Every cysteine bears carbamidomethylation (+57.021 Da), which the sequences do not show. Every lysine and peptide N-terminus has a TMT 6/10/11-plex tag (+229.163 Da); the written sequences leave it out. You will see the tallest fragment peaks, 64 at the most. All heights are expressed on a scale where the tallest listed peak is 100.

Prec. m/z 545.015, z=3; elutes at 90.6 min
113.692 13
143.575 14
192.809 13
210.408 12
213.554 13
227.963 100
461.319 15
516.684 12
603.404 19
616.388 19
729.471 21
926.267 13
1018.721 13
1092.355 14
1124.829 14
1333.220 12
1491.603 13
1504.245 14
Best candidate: LSSVLTTVLNK, probability 90%
Mods: only the fixed ones
Elemental formula: C68[13C]8H135N15[15N]2O21
Species: Drosophila melanogaster
Neutral mass: 1632.023 Da
Fragment ions: {"y3": 603.404, "b4": 616.388, "b5": 729.471}

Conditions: Species sampled: Drosophila melanogaster. The sample: material: embryos; time: 18-24 h after egg laying; extract: anti-HA immunoprecipitation; mixed conditions: BRWD3-HA IP and Oregon-R control IP, 3 replicates each. Enzyme: trypsin. Setup: Orbitrap Fusion, HCD.